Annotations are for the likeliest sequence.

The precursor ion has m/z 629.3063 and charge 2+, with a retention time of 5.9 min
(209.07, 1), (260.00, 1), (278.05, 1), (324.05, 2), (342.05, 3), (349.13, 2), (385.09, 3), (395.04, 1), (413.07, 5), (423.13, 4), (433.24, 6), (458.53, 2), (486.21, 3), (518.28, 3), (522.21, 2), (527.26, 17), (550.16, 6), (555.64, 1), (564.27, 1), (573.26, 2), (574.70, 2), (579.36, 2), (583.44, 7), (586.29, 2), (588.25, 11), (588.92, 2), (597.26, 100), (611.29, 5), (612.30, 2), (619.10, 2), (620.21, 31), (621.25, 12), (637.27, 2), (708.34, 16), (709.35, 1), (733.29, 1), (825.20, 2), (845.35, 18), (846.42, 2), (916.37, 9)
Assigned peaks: p-H2O^2 = 620.21; y6 = 845.35; y8^2 = 527.26; y5 = 708.34; y4 = 621.25; y7 = 916.37; b5 = 550.16; y2 = 433.24; b4 = 413.07; y6^2 = 423.13; y8-H2O^2 = 518.28; b3 = 342.05; a4 = 385.09; b6 = 637.27; b6-H2O = 619.10; b8 = 825.20; y6 13C = 846.42; b3-H2O = 324.05; y3 = 564.27; y5 13C = 709.35
ID: M[Oxidation]GHAHSGMGK[TMT6plex]
Conf.: confident
PTMs: oxidation on M1 and a TMT 6/10/11-plex tag on K10 | Chemical formula: C48[13C]4H85N16[15N]O15S2 | Calculated mass: 1256.5957 Da | Precursor mass error: +1.9 ppm | Bond coverage: 7 of 9 | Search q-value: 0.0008 | Protein's organism: Homo sapiens | Neutral mass: 1256.598 Da

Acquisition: Sample origin: Homo sapiens. The study engineers an Fc-based transport vehicle binding CD98hc (SLC3A2) to carry antibodies across the blood-brain barrier, and characterises its kinetics and biodistribution in knock-in mice and cynomolgus monkeys. These runs are TMT-multiplexed proteomics of isolated brain vessels (capillaries), likely used to profile membrane transporter targets such as CD98hc at the blood-brain barrier. The runs are two TMT sets, each split into 8 high-pH fractions. The proteins underwent trypsin digestion. The peptide ions were fragmented by CID; the mass spectrometer was Orbitrap Fusion. Fragments were measured at unit resolution, so match them within 0.5 m/z.